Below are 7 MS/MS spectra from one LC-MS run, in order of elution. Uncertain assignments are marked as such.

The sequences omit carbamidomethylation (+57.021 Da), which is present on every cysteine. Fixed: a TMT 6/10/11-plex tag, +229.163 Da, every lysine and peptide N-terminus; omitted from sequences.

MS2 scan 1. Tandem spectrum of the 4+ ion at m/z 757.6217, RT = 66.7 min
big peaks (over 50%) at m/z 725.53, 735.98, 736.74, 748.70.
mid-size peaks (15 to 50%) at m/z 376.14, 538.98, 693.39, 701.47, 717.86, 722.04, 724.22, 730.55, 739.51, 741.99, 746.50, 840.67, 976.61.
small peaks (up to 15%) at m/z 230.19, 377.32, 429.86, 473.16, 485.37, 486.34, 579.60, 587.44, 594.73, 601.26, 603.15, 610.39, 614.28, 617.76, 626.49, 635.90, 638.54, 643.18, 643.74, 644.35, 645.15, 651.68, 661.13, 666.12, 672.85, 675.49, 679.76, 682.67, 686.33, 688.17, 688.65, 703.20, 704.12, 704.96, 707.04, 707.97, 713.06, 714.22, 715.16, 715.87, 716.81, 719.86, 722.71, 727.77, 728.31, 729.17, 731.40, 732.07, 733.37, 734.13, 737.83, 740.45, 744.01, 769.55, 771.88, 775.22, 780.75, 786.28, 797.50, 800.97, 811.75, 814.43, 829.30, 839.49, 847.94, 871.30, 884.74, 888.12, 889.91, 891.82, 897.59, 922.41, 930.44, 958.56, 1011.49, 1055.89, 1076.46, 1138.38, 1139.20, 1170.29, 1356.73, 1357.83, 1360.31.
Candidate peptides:
1. SHFEQW[Dioxidation]GTLTDCVVM[Oxidation]RDPNTK (uncertain)
2. SHFEQW[Dioxidation]GTLTDCVVMRDP[Oxidation]NTK (outside chance)
Localization is not certain.
Measured neutral mass: 3026.458 Da
Assignments for the leading candidate: 376.14 y1 | 429.86 b5++ | 538.98 b6++ | 601.26 b3 | 715.87 b10-H2O++ | 730.55 b4 | 731.40 b4 isotope | 897.59 y13++ | 976.61 y15++ | 1076.46 b6

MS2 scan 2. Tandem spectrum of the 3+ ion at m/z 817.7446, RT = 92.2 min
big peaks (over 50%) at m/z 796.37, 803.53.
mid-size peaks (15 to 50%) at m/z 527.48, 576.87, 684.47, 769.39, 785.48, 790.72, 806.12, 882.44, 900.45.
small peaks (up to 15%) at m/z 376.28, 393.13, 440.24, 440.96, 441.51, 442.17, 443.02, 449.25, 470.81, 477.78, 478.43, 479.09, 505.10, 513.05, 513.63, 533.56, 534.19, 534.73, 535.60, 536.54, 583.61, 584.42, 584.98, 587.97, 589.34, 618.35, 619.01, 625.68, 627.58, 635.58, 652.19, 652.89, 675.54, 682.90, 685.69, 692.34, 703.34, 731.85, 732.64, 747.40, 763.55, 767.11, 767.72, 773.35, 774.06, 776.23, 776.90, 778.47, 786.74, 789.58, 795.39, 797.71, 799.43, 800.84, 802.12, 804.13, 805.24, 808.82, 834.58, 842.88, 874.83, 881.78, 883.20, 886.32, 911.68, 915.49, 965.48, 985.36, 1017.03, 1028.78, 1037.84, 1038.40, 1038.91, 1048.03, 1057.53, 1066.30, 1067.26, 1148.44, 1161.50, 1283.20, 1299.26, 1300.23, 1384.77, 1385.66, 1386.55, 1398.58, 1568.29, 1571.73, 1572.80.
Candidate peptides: unknown
Measured neutral mass: 2450.212 Da

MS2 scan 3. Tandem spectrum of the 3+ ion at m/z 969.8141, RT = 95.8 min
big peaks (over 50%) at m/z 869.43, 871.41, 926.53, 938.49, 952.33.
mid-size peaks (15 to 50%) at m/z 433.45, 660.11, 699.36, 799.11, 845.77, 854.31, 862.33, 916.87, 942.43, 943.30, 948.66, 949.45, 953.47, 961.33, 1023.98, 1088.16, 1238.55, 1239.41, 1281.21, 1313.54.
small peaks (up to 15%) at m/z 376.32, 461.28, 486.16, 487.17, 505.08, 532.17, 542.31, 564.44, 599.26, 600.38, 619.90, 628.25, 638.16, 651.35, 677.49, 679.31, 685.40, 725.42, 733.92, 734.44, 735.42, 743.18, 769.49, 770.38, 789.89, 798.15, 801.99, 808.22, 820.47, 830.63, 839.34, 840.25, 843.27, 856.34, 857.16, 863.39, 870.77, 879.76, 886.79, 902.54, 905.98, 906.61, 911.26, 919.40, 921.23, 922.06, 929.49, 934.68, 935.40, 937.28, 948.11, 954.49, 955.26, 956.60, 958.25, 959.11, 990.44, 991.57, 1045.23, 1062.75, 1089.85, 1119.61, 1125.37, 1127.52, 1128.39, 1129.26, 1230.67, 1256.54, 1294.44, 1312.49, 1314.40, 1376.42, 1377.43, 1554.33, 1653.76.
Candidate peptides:
1. TETVCTFQ[Deamidated]DGALVQHQQWDGK (uncertain)
2. TETVCTFQDGALVQ[Deamidated]HQQWDGK (outside chance)
3. TETVCTFQDGALVQHQ[Deamidated]QWDGK (outside chance)
4. TETVCTFQDGALVQHQQ[Deamidated]WDGK (outside chance)
Localization is not certain.
Measured neutral mass: 2906.420 Da
Assignments for the leading candidate: 376.32 y1 | 564.44 y7++ | 628.25 y8++ | 660.11 b4 | 685.40 b10++ | 734.44 y4 or y10++ | 770.38 y11++ | 820.47 b5 | 856.34 y13++ | 862.33 y5 | 863.39 y5 isotope | 921.23 b6 | 990.44 y6 | 1127.52 y7 | 1128.39 y7 isotope | 1238.55 b19++ or y8-NH3 | 1294.44 b9-H2O | 1312.49 b9

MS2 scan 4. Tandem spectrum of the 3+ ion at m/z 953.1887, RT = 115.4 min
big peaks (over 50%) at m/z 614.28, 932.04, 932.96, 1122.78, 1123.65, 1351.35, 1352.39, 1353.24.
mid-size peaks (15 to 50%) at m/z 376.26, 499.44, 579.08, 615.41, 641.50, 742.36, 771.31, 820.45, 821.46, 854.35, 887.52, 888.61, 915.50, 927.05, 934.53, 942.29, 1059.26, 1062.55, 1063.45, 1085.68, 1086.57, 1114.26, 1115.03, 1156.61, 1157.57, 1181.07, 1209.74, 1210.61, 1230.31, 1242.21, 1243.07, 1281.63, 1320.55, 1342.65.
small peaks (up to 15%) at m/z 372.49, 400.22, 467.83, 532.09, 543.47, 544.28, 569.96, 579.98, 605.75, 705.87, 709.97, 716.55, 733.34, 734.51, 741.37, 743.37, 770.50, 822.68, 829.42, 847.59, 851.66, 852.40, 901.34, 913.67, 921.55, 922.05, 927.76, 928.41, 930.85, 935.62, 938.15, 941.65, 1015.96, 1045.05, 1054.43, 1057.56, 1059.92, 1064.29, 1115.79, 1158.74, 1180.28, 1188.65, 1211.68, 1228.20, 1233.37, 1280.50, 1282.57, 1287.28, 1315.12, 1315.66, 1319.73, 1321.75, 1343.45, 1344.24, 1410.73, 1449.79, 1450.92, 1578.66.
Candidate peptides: none found
Measured neutral mass: 2856.544 Da

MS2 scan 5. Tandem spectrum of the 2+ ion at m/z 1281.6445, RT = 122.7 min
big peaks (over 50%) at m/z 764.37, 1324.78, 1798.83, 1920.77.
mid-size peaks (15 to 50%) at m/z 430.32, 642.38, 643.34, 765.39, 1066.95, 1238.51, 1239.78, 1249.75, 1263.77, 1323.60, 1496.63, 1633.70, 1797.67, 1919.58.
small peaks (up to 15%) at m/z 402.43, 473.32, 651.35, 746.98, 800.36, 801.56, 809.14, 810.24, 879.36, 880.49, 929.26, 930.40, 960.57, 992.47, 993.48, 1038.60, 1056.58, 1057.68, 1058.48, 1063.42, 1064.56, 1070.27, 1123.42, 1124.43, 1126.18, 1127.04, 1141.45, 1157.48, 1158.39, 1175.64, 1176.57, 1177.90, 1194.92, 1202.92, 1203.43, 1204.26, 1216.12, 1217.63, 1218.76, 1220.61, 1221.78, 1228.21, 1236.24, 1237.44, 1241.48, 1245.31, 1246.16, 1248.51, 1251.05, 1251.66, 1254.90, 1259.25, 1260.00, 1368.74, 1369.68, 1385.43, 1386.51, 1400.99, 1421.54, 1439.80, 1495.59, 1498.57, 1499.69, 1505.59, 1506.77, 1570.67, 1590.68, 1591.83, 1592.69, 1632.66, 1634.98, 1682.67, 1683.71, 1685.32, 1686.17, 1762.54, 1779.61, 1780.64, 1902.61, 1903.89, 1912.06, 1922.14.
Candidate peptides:
1. SIPDGTEHGDFLALDLGGTNFR as its M+1 isotope (probable)
2. SIPDGTEHGDFLALDLGGTN[Deamidated]FR (outside chance)
A deamidated peptide is hard to tell from a heavier isotope of the unmodified one.
Mods: only the fixed ones
Monoisotopic mass: 2560.2761 Da
Bond coverage: 13 of 21
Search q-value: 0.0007
Measured neutral mass: 2561.274 Da (M+1 peak)
Assignments for the leading candidate: 430.32 b2 | 642.38 b4 | 643.34 b4 isotope | 651.35 y6 | 764.37 y7 | 765.39 y7 isotope | 800.36 b6 | 879.36 y8 | 929.26 b7 | 930.40 b7 isotope | 960.57 y18++ | 992.47 y9 | 993.48 y9 isotope | 1038.60 a8 | 1057.68 y20-H2O++ | 1063.42 y10 | 1064.56 y10 isotope | 1066.95 y20++ | 1123.42 b9 | 1124.43 b9 isotope | 1176.57 y11 | 1220.61 b10-H2O | 1238.51 b10 | 1323.60 y12 | 1385.43 b11 | 1421.54 y13-NH3 | 1495.59 y14 | 1498.57 b12 | 1632.66 y15 | 1682.67 b14 | 1797.67 b15 | 1919.58 y18

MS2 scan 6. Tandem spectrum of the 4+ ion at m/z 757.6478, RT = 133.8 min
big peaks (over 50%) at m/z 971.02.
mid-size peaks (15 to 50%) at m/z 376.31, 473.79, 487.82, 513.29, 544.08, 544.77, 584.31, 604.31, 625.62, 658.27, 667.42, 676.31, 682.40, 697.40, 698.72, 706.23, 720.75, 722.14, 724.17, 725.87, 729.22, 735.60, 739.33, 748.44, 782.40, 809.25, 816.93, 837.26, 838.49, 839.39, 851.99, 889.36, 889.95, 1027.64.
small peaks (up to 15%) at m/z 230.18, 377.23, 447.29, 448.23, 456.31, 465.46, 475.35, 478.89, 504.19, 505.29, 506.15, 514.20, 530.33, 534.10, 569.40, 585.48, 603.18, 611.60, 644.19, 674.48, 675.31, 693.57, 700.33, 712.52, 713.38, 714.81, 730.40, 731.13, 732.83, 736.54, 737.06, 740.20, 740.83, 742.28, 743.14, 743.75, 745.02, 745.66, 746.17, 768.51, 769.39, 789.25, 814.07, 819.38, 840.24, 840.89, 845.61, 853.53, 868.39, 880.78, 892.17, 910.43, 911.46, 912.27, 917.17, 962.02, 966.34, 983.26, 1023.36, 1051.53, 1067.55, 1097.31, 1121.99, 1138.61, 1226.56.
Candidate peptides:
1. DDEFTHLYTLIVRPDN[Deamidated]TYEVK (probable)
Mods: deamidation on N16
Monoisotopic mass: 3026.5643 Da
Precursor mass error: -0.7 ppm
Bond coverage: 12 of 20
Measured neutral mass: 3026.562 Da
Assignments: 376.31 y1 | 377.23 y1 isotope | 475.35 y2 | 487.82 b6++ | 604.31 y3 | 676.31 b9++ or y9++ | 725.87 y10++ | 732.83 b10++ | 782.40 y11++ | 789.25 b11++ | 814.07 y18+++ | 819.38 b5-H2O | 837.26 b5 | 839.39 y12++ or b12++ | 868.39 y5 | 917.17 b13++ | 971.02 y14++ | 1023.36 b15++ | 1027.64 y15++

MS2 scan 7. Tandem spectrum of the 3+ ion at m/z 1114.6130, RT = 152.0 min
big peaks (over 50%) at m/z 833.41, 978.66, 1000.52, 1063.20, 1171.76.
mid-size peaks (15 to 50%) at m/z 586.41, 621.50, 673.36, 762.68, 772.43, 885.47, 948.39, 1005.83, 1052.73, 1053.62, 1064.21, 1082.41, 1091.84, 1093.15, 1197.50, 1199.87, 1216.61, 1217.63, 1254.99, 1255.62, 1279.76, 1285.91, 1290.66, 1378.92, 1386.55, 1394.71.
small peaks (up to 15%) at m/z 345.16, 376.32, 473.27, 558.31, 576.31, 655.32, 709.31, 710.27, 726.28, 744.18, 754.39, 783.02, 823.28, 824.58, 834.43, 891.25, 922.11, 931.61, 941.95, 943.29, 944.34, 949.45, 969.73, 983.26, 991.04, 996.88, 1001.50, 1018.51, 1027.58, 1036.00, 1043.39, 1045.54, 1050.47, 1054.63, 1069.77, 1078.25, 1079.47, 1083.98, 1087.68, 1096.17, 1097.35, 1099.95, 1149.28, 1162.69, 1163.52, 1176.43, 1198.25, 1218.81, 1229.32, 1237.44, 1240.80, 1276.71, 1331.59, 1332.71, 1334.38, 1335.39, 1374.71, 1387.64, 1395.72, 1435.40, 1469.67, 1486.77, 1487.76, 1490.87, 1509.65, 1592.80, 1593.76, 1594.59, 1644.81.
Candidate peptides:
1. DQLSVLDN[Deamidated]GVDIVVGTPGRLDDLVSTGK (probable)
Mods: deamidation on N8
Monoisotopic mass: 3340.8132 Da
Precursor mass error: +1.2 ppm
Bond coverage: 19 of 27
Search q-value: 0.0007
Measured neutral mass: 3340.817 Da
Assignments: 345.16 b1 | 376.32 y1 | 473.27 b2 | 586.41 b3 | 621.50 y4 | 655.32 b4-H2O | 673.36 b4 | 754.39 b5-H2O | 772.43 b5 | 823.28 y14++ | 833.41 y6 | 834.43 y6 isotope | 885.47 b6 | 922.11 y16++ | 931.61 y7-NH3 | 948.39 y7 | 949.45 y7 isotope | 978.66 y17++ | 1000.52 b7 | 1001.50 b7 isotope | 1005.83 b18++ | 1036.00 y18++ | 1045.54 y8-H2O | 1063.20 y8 | 1064.21 y8 isotope | 1083.98 b19++ | 1171.76 y21++ | 1176.43 y9 | 1197.50 b21++ | 1229.32 y22++ | 1255.62 b22++ | 1276.71 y23-H2O++ | 1285.91 y23++ | 1378.92 y25++ | 1386.55 b11 | 1387.64 b11 isotope | 1435.40 y26++ | 1486.77 y12 | 1487.76 y12 isotope | 1644.81 y14

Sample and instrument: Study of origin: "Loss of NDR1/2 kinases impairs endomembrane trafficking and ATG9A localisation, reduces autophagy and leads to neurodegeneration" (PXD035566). Source species: Mus musculus. The protease used was trypsin. Instrument = Orbitrap Eclipse; fragmentation = CID. Fragment m/z values are accurate only to about 0.5.